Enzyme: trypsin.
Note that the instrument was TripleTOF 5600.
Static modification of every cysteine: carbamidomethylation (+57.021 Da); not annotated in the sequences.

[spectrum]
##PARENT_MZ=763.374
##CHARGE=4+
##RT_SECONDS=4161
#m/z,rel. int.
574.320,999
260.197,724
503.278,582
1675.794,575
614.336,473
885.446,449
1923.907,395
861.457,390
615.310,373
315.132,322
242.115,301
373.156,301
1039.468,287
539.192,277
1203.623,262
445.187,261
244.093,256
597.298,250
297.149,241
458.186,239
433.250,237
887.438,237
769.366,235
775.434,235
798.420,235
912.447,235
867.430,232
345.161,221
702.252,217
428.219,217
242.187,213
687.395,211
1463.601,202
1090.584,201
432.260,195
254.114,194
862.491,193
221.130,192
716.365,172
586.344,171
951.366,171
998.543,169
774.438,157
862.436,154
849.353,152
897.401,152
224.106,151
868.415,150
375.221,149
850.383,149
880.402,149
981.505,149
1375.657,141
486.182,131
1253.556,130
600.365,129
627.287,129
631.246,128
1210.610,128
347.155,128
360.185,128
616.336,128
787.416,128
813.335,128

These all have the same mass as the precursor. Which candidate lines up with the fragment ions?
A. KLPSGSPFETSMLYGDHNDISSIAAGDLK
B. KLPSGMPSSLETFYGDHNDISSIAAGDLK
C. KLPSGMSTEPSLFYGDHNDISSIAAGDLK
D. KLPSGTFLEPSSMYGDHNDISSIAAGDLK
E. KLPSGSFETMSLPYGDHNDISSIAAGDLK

It's B: KLPSGMPSSLETFYGDHNDISSIAAGDLK.

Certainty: 99%
Peak labels: int PSG 242.115 | b2+ 242.187 | int AGD 244.093 | y2+ 260.197 | int AAGD 315.132 | int PSGM 373.156 | y3+ 375.221 | y5+ 503.278 | y6+ 574.320 | b6-NH3+ 597.298 | b6+ 614.336 | y7+ 687.395 | y8+ 774.438 | b8+ 798.420 | y9+ 861.457 | b9-H2O+ 867.430 | b9-NH3+ 868.415 | b9+ 885.446 | b10-NH3+ 981.505 | b10+ 998.543 | y12+ 1203.623 | b12-H2O+ 1210.610 | y16+ 1675.794 | y18+ 1923.907